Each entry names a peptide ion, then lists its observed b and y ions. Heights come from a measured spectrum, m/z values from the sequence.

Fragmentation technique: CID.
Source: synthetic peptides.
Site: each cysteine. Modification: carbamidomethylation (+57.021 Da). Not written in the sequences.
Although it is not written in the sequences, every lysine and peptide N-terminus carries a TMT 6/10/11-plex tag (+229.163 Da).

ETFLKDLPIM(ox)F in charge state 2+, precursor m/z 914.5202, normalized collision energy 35
758.463,100 <b9^2+> / 596.853,98 <b6^2+> / 1192.698,88 <b6> / 1305.782,81 <b7> / 653.395,70 <b7^2+> / 831.981,64 <b10^2+> / 636.343,37 <y5> / 701.921,29 <b8^2+> / 523.258,27 <y4> / 720.413,10 <b4> /
1077.671,10 <b5> / 313.122,8 <y2> / 539.339,8 <b5^2+> / 1108.627,8 <y7> / 359.213,7 <b1> / 607.329,7 <b3> / 1515.919,7 <b9> / 460.260,6 <b2> / 1221.711,5 <y8> / 1469.828,5 <y10> /
426.206,2 <y3> / 684.894,2 <y9^2+> / 735.417,2 <y10^2+> / 1368.780,2 <y9>

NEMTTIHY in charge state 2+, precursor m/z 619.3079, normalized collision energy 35
528.771,100 <b7^2+> / 919.476,76 <b6> / 319.140,29 <y2> / 806.392,17 <b5> / 473.256,4 <b2> / 604.296,3 <b3> / 705.344,3 <b4> / 432.224,2 <y3> / 765.360,2 <y6> / 533.272,1 <y4>

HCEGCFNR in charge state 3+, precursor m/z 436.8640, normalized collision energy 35
367.229,100 <b1> / 653.282,82 <y5> / 328.655,77 <b3^2+> / 471.681,61 <y7^2+> / 357.166,34 <b4^2+> / 527.260,27 <b2> / 264.134,26 <b2^2+> / 596.261,26 <y4> / 175.119,18 <y1> / 391.666,17 <y6^2+> /
656.302,15 <b3> / 782.325,15 <y6> / 289.162,13 <y2> / 218.619,9 <y3^2+> / 713.324,8 <b4> / 327.145,7 <y5^2+> / 510.715,7 <b6^2+> / 298.634,6 <y4^2+> / 567.737,6 <b7^2+> / 184.118,5 <b1^2+> /
873.354,2 <b5> / 942.356,1 <y7>

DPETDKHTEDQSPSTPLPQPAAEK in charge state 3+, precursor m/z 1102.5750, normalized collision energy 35
1081.550,100 <y18^2+> / 1481.264,80 <y23^2+> / 969.557,75 <y7> / 813.904,62 <b10^2+> / 1179.693,55 <y9> / 1169.084,53 <b17^2+> / 744.445,44 <y5> / 1281.684,35 <b7> / 787.367,32 <b5> / 921.450,30 <b12^2+> /
1064.016,30 <b15^2+> / 1465.725,30 <b23^2+> / 1464.826,29 <y12> / 1260.179,24 <y19^2+> / 1679.917,18 <y14> / 756.391,15 <b9^2+> / 877.934,15 <b11^2+> / 345.197,14 <b1> / 1367.773,13 <y11> / 1551.858,10 <y13> /
732.917,9 <y12^2+> / 1082.641,9 <y8> / 576.355,8 <y3> / 641.346,8 <b7^2+> / 1280.741,8 <y10> / 571.292,7 <b3> / 840.462,7 <y14^2+> / 1013.492,7 <b14^2+> / 1626.801,7 <b10> / 1317.692,6 <y20^2+> /
1794.943,6 <y15> / 376.276,5 <y1> / 505.318,5 <y2> / 572.816,5 <b6^2+> / 1013.021,5 <y17^2+> / 1754.860,5 <b11> / 485.282,4 <y7^2+> / 691.869,4 <b8^2+> / 1144.625,4 <b6> / 1365.685,4 <b21^2+> /
1841.892,4 <b12> / 647.393,3 <y4> / 872.504,3 <y6> / 897.975,3 <y15^2+> / 1330.166,3 <b20^2+> / 590.350,2 <y9^2+> / 776.433,2 <y13^2+> / 1217.611,2 <b18^2+> / 1401.203,2 <b22^2+> / 372.726,1 <y5^2+> /
672.340,1 <b4>

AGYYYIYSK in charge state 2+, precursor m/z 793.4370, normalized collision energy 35
626.371,100 <y3> / 376.276,93 <y1> / 847.419,84 <b5> / 902.518,79 <y5> / 739.455,74 <y4> / 960.503,73 <b6> / 1065.582,72 <y6> / 684.355,70 <b4> / 521.292,63 <b3> / 463.308,48 <y2> /
1228.645,39 <y7> / 1123.566,37 <b7> / 1285.667,36 <y8> / 1210.598,32 <b8> / 358.229,21 <b2> / 301.207,15 <b1> / 614.826,7 <y7^2+> / 533.295,1 <y6^2+>

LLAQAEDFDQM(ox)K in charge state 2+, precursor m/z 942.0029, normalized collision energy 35
1232.636,100 <b9> / 970.541,75 <b7> / 651.370,50 <y3> / 456.338,38 <b2> / 527.375,38 <b3> / 655.434,38 <b4> / 913.465,38 <y5> / 343.254,25 <b1> / 726.471,25 <b5> / 855.514,25 <b6> /
1228.572,25 <y8> / 376.276,12 <y1> / 1028.492,12 <y6> / 1157.535,12 <y7> / 1427.667,12 <y10>

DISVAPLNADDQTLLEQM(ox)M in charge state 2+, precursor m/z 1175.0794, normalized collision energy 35
715.419,100 <b5> / 644.382,59 <b4> / 1634.740,56 <y14> / 1705.777,35 <y15> / 1039.599,25 <b8> / 1110.636,23 <b9> / 1682.880,21 <b14> / 1795.964,17 <b15> / 545.313,16 <b3> / 925.556,15 <b7> /
1925.006,15 <b16> / 667.279,14 <y5> / 1468.748,13 <b12> / 1424.603,9 <y12> / 1569.796,9 <b13> / 458.281,8 <b2> / 1310.560,8 <y11> / 881.411,7 <y7> / 1225.663,7 <b10> / 1124.496,6 <y9> /
1239.523,6 <y10> / 345.197,5 <b1> / 425.152,5 <y3> / 1009.469,5 <y8> / 1891.878,5 <y17> / 554.195,4 <y4> / 780.363,4 <y6> / 1340.690,4 <b11> / 1804.846,4 <y16> / 812.472,3 <b6> /
1537.687,1 <y13>

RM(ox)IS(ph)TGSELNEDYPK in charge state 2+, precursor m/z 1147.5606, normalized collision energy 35
636.392,100 <y3> / 1107.588,51 <y7> / 1058.490,36 <b7> / 1658.729,27 <b12> / 376.276,25 <y1> / 473.328,25 <y2> / 618.819,23 <y8^2+> / 751.419,11 <y4> / 880.461,10 <y5> / 959.926,9 <b14^2+> /
994.504,9 <y6> / 1236.631,9 <y8> / 1481.732,9 <y11> / 646.391,8 <b3> / 1543.703,8 <b11> / 772.355,7 <b11^2+> / 1380.684,7 <y10> / 1821.793,7 <b13> / 386.271,6 <b1> / 824.869,5 <y12^2+> /
1187.533,5 <b8> / 1323.663,5 <y9> / 881.411,4 <y13^2+> / 1300.617,4 <b9> / 1414.660,4 <b10> / 813.389,3 <b4> / 829.868,3 <b12^2+> / 690.846,2 <y10^2+> / 707.834,2 <b10^2+> / 914.437,2 <b5> /
971.458,2 <b6> / 1648.730,2 <y12> / 533.307,1 <b2> / 662.335,1 <y9^2+> / 1908.850,1 <y14>

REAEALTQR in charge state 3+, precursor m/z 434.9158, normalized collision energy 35
404.225,100 <y3> / 358.200,74 <b4^2+> / 564.814,65 <b8^2+> / 588.346,52 <y5> / 386.271,48 <b1> / 500.785,48 <b7^2+> / 586.351,43 <b3> / 359.198,39 <y6^2+> / 393.719,39 <b5^2+> / 450.261,35 <b6^2+> /
175.119,30 <y1> / 394.717,30 <y7^2+> / 293.679,26 <b3^2+> / 258.161,22 <b2^2+> / 303.178,22 <y2> / 517.309,22 <y4> / 193.639,9 <b1^2+> / 294.677,9 <y5^2+> / 515.314,9 <b2> / 715.394,9 <b4> /
788.426,9 <y7> / 717.389,4 <y6> / 786.431,4 <b5>

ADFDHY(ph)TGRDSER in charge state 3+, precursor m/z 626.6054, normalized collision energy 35
600.743,100 <y9^2+> / 678.330,54 <b4> / 608.747,41 <b8^2+> / 744.311,24 <b10^2+> / 852.349,21 <b12^2+> / 391.194,14 <y3> / 416.234,14 <b2> / 410.699,12 <y7^2+> / 731.791,11 <y11^2+> / 580.237,10 <b7^2+> /
529.713,8 <b6^2+> / 815.389,7 <b5> / 506.221,6 <y4> / 532.214,6 <y8^2+> / 360.175,5 <y6^2+> / 563.303,5 <b3> / 686.798,5 <b9^2+> / 408.198,3 <b5^2+> / 658.257,3 <y10^2+> / 301.207,2 <b1> /
304.162,2 <y2> / 662.322,2 <y5> / 789.304,2 <y12^2+> / 820.391,2 <y7> / 1058.418,2 <b6> / 331.664,1 <y5^2+> / 719.343,1 <y6> / 787.827,1 <b11^2+> / 1063.420,1 <y8>

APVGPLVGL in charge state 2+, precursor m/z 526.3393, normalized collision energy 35
764.487,100 <b6> / 497.328,87 <b3> / 498.329,75 <y5> / 288.192,50 <y3> / 555.350,50 <y6> / 751.471,25 <y8> / 863.555,25 <b7> / 301.207,12 <b1> / 554.350,12 <b4>